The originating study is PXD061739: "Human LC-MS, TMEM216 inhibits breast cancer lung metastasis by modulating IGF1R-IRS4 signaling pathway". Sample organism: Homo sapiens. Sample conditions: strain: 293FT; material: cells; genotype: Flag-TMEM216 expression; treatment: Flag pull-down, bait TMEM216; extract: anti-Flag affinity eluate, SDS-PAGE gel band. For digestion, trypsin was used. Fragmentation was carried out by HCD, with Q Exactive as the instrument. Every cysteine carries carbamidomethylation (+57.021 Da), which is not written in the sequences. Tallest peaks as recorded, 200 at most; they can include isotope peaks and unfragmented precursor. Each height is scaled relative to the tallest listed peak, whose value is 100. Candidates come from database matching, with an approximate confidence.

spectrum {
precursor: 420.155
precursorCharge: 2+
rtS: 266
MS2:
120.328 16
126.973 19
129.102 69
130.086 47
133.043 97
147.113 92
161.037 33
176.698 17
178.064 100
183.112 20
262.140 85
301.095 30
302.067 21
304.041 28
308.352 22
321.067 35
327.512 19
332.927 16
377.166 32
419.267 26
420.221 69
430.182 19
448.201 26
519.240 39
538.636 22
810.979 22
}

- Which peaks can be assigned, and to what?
  133.043 = a1; 147.113 = y1; 262.140 = y2; 129.102 = y1-H2O; 130.086 = y1-NH3; 519.240 = y5; 321.067 = b2; 377.166 = y3; 448.201 = y4

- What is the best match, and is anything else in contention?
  {"CCAADDK": "almost certain"}

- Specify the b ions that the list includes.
  b2.

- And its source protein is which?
  Albumin (ALB, P02769, Bos taurus), residues 581 to 587.